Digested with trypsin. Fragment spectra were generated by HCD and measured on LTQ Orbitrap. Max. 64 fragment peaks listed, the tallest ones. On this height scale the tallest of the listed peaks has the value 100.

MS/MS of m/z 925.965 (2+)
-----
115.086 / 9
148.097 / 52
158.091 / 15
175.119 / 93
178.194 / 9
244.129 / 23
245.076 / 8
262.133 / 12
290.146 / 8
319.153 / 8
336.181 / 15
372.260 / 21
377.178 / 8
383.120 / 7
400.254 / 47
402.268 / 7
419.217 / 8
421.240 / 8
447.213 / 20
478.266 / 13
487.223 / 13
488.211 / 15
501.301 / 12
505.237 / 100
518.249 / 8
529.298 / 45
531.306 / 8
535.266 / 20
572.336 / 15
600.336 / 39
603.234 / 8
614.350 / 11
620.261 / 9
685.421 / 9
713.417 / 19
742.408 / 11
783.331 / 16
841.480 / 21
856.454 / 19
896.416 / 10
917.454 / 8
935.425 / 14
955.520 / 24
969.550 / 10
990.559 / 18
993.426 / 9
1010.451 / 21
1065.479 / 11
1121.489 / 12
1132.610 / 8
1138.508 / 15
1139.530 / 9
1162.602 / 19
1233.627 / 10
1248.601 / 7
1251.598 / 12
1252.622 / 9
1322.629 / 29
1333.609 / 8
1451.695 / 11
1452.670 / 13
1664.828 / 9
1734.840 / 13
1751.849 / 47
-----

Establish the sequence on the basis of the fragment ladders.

The precursor has m/z 925.965 and charge 2+, which gives a neutral mass of 1849.915 Da.

The y ladder begins at 19.018 (water plus a proton) and is read from the C-terminus:
y1 175.119: +156.101 = R
y2 290.146: +115.027 = D
y3 377.178: +87.032 = S
y4 505.237: +128.059 = Q
y5 620.261: +115.024 = D
y6 783.331: +163.070 = Y
y7 896.416: +113.085 = L/I
y8 1010.451: +114.035 = N
y9 1138.508: +128.057 = Q
y10 1251.598: +113.090 = L/I
y11 1322.629: +71.031 = A
y 1664.828: +342.199 = tentatively R + W, order unknown
y 1751.849: +87.021 = S
Final y -> MH+: 99.07 = a mass that would fit V

Beginning at a proton (1.007), read the b ions from the N-terminus:
b 244.129: +243.122 = tentatively D + K, or R + S, order unknown
b 400.254: +156.125 = K(+28.03)
b 529.298: +129.044 = E
b 600.336: +71.038 = A
b 713.417: +113.081 = L/I
b 841.480: +128.063 = Q
b 955.520: +114.040 = N

The complement of y 1664.828 lies 57.03 from b 244.129: G

The steps fix [99.07 Da]SGK[Dimethyl]EALQNLYDQSDR, where a mass stands for residues that they leave open. L stands for leucine or isoleucine, which have the same mass.

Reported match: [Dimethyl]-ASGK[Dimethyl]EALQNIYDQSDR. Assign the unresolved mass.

99.07 = [Dimethyl]-A (calculated 99.068)
Calculated mass 1849.917 Da; observed 1849.915 Da.

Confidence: highly likely
Annotation:
m/z 175.119: y1+
m/z 290.146: y2+
m/z 377.178: y3+
m/z 505.237: y4+
m/z 620.261: y5+
m/z 783.331: y6+
m/z 896.416: y7+
m/z 1010.451: y8+
m/z 1138.508: y9+
m/z 1251.598: y10+
m/z 1322.629: y11+
m/z 1451.695: y12+
m/z 1664.828: y14+
m/z 1751.849: y15+
m/z 244.129: b3+
m/z 400.254: b4+
m/z 529.298: b5+
m/z 600.336: b6+
m/z 713.417: b7+
m/z 841.480: b8+
m/z 421.240: b8++
m/z 955.520: b9+
m/z 478.266: b9++
m/z 158.091: y1-NH3+
m/z 487.223: y4-H2O+
m/z 488.211: y4-NH3+
m/z 603.234: y5-NH3+
m/z 993.426: y8-NH3+
m/z 1121.489: y9-NH3+
m/z 1734.840: y15-NH3+
m/z 372.260: a4+
m/z 501.301: a5+
m/z 572.336: a6+
m/z 685.421: a7+
m/z 917.454: precursor-NH3++